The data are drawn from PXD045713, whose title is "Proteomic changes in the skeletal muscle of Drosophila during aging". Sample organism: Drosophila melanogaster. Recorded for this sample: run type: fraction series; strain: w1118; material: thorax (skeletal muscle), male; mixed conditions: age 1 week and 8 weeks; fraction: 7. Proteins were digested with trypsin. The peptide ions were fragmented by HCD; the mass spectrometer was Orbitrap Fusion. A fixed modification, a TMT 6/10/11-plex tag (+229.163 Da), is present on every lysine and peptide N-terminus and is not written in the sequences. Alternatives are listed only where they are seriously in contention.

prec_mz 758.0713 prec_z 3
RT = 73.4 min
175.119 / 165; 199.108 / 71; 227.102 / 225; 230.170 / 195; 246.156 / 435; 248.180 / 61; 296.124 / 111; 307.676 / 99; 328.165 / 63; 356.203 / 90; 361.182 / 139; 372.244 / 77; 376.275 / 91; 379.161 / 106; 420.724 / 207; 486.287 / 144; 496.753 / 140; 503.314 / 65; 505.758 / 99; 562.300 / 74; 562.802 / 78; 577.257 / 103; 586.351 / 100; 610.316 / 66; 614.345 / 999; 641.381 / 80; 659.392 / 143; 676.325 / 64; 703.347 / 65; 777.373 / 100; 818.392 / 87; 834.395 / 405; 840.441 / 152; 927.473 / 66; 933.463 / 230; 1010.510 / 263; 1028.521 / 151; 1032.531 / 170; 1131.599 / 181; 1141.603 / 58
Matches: {"AANQPESTIVVVGTVTDDAR": "99%"}
Mods: only the fixed ones
Precursor error: +0.5 ppm
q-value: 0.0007
Protein's organism: Drosophila melanogaster
Order not fixed by the main ion series: A1-A2, P5-E6, T16-D17
Identified fragments:
175.119 / 165 = y1; 199.108 / 71 = int PE-CO; 227.102 / 225 = int PE; 230.170 / 195 = whole tag; 246.156 / 435 = y2; 248.180 / 61 = none; 296.124 / 111 = none; 307.676 / 99 = none; 328.165 / 63 = none; 356.203 / 90 = none; 361.182 / 139 = y3; 372.244 / 77 = b2; 376.275 / 91 = none; 379.161 / 106 = none; 420.724 / 207 = none; 486.287 / 144 = b3; 496.753 / 140 = none; 503.314 / 65 = none; 505.758 / 99 = none; 562.300 / 74 = none; 562.802 / 78 = none; 577.257 / 103 = y5; 586.351 / 100 = a4; 610.316 / 66 = none; 614.345 / 999 = b4; 641.381 / 80 = none; 659.392 / 143 = none; 676.325 / 64 = y6; 703.347 / 65 = none; 777.373 / 100 = y7; 818.392 / 87 = none; 834.395 / 405 = y8; 840.441 / 152 = b6; 927.473 / 66 = b7; 933.463 / 230 = y9; 1010.510 / 263 = b8-H2O; 1028.521 / 151 = b8; 1032.531 / 170 = y10; 1131.599 / 181 = y11; 1141.603 / 58 = b9